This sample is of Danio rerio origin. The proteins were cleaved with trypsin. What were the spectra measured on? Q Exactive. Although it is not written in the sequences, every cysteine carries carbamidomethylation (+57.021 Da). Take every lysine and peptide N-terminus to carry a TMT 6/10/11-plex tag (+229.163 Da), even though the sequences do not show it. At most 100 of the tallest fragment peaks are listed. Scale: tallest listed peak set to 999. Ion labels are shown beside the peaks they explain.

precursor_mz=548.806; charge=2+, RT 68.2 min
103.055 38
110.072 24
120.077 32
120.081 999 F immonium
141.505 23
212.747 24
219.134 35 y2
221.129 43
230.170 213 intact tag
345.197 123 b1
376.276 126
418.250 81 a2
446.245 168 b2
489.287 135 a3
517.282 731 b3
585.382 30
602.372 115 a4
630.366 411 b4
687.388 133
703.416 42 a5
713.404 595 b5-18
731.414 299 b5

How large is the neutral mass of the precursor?
The m/z less the proton mass (1.00728), all multiplied by 2, is 1095.597 Da.

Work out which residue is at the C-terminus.
Serine, symbol S.

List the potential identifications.
  DTALTFLS [confident]

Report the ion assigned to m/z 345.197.
For m/z 345.197, the assignment is b1: the first residue (D), charge 1+.